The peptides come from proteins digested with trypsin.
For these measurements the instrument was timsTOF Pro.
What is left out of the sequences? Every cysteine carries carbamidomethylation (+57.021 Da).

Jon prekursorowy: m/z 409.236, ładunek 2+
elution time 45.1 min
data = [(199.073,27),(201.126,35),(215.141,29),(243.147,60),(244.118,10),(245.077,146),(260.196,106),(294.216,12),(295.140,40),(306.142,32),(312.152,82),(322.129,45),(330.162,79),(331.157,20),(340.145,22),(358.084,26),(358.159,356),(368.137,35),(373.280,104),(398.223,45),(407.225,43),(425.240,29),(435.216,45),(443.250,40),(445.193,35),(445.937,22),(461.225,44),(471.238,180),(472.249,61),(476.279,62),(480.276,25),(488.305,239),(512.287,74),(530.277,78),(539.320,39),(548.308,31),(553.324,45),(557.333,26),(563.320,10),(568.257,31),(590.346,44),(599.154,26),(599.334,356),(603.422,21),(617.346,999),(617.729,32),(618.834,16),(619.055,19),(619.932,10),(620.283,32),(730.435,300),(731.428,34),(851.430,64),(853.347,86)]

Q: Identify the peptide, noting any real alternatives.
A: SLEDIIK (0.98)

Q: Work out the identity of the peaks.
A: 260.20 -> y_2; 373.28 -> y_3; 488.31 -> y_4; 617.35 -> y_5; 730.44 -> y_6; 201.13 -> b_2; 330.16 -> b_3; 445.19 -> b_4; 599.33 -> y_5-H2O; 312.15 -> b_3-H2O; 245.08 -> int(ED); 358.16 -> int(LED)

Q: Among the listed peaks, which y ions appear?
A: y2, y3, y4, y5 and y6.

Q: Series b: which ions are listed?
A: b2, b3 and b4.

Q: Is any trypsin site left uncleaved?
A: The peptide contains none.

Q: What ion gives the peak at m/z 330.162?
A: m/z 330.162 is b_3: the first 3 residues (SLE), charge 1+.